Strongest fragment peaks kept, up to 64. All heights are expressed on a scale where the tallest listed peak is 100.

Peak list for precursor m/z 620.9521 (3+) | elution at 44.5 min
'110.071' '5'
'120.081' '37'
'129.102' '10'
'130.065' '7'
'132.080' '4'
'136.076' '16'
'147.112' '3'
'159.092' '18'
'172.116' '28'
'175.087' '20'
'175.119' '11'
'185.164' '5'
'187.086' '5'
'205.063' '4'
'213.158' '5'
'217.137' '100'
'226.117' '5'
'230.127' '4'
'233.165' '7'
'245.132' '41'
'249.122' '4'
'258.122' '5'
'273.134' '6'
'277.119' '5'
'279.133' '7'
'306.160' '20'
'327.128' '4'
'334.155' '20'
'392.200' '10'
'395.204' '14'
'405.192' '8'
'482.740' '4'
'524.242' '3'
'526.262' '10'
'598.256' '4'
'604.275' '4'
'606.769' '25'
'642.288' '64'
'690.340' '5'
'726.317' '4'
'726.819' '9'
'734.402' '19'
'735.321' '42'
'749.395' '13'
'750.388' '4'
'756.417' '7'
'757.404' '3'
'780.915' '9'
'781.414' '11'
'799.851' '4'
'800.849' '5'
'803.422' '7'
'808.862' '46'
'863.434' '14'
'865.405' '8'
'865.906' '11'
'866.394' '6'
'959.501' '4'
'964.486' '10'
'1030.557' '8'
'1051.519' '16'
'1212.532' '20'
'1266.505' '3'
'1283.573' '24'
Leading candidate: MLFWAC(+57.02)STN(+0.98)KPEGYR
Probability: 0.99
Modifications: carbamidomethylation on C6 and deamidation on N9; Molecular formula: C83H121N21O24S2; Mass error: +0.5 ppm; Matched intensity: 68%; From protein: FAS-associated factor 2 (FAF2, Q96CS3); Location: 206-220; Species: Homo sapiens; Order taken from the database: C6-N9, K10-P11, G13-Y14
Assigned peaks: a2 217.14; y11^2 642.29; y13^2 808.86; y12^2 735.32; b2 245.13; imm(F) 120.08; y10^2 606.77; y11 1283.57; y10 1212.53; int. FW 334.16; int. FW-CO 306.16; imm(W) 159.09; imm(Y) 136.08; y3 395.20; y6 749.40; y14^2 isotope 865.91; y1 175.12; b3 392.20; y12-NH3^2 726.82; int. FWA 405.19; y14^2 865.41; int. WA 258.12; y13-H2O^2 799.85; int. WA-CO 230.13; y5-NH3 604.28; y12-H2O^2 726.32; y10-NH3^2 598.26; y4 524.24

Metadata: Source organism: Homo sapiens. Protease used: trypsin. Precursors were fragmented using HCD.